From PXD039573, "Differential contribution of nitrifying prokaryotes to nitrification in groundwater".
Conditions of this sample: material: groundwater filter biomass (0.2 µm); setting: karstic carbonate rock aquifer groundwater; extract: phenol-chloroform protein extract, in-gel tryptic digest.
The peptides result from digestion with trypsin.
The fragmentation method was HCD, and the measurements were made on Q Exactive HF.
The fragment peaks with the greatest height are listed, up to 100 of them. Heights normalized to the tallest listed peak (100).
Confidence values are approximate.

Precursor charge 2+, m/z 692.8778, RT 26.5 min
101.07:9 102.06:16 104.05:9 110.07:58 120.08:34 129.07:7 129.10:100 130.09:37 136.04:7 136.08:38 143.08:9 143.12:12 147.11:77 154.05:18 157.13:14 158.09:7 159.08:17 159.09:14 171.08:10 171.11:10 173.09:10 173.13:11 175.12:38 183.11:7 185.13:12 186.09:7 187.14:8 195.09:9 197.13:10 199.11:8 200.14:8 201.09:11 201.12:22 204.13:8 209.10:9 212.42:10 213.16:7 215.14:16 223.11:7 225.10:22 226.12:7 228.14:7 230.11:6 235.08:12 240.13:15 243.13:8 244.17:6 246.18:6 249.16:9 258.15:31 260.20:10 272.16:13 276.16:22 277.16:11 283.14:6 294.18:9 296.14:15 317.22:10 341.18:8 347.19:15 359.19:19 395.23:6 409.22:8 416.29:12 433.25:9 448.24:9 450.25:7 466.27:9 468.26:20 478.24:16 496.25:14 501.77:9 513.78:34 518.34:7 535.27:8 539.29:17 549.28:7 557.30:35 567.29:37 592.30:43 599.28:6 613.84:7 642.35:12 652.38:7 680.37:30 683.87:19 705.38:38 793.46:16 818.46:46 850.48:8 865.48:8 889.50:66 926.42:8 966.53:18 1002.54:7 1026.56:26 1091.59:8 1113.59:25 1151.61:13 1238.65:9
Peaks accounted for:
ion	m/z
y1+ +K	147.11
y2+ +E	276.16
y3+ +A	347.19
y4+ +T	448.24
y5+ +S	535.27
y6+ +G	592.30
y7+ +L	705.38
y8+ +L	818.46
y9+ +A	889.50
y10+ +H	1026.56
y10++	513.78
y11+ +S	1113.59
y11++	557.30
y12++ +L	613.84
y13++ +G	642.35
b2+ +TG	159.08
b3+ +L	272.16
b4+ +S	359.19
b5+ +H	496.25
b6+ +A	567.29
b7+ +L	680.37
b8+ +L	793.46
b9+ +G	850.48
b13+	1238.65
y1-H2O+	129.10
y1-NH3+	130.09
y2-H2O+	258.15
b4-H2O+	341.18
b5-H2O+	478.24
b6-H2O+	549.28
b12-H2O+	1091.59
a3+	244.17
a5+	468.26
a6+	539.29
a7+	652.38
parent-H2O++	683.87
internal GL-CO	143.12
internal AL-CO	157.13
internal GL	171.11
internal TA	173.09
internal LS-CO	173.13
internal LS-H2O	183.11
internal AL	185.13
internal AE	201.09
internal LS	201.12
internal HA	209.10
internal SH	225.10
internal SHA	296.14
internal LSHA	409.22
imm(E)	102.06
imm(H)	110.07
First choice: TGLSHALLGSTAEK (prob. 0.99)
Modified residues: none; Formula: C59H101N17O21; Calculated mass: 1383.7358 Da; Precursor mass error: +3.8 ppm; Cleavages seen: 13 of 13; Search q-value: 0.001; Order not shown by the fragments: none